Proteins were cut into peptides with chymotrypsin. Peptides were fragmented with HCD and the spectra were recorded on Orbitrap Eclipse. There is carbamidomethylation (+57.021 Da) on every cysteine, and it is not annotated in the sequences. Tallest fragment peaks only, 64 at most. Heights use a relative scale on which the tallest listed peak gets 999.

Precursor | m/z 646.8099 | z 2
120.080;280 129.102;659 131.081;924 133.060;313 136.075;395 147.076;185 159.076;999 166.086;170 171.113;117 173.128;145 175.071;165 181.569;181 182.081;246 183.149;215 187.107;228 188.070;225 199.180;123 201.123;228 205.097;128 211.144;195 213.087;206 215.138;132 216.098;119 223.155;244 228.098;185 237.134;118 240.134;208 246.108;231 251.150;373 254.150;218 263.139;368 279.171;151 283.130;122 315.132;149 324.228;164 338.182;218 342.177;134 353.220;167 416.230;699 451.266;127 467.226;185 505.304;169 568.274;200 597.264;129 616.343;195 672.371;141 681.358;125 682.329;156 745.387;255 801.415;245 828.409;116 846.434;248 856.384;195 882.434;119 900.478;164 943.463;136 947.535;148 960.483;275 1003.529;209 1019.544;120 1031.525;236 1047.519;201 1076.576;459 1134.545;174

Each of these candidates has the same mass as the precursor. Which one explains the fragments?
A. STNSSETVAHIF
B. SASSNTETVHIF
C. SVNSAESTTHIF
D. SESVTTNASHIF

Option B.

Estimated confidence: 99%
Fragment matches:
120.08 imm. F
131.08 a2
159.08 b2
166.09 y1
228.10 b3-H2O
246.11 b3
279.17 y2
315.13 b4-H2O
338.18 TVH internal
416.23 y3
451.27 TVHI internal
467.23 ETVH internal
616.34 y5
745.39 y6
846.43 y7
943.46 y8-NH3
960.48 y8
1047.52 y9
1134.55 y10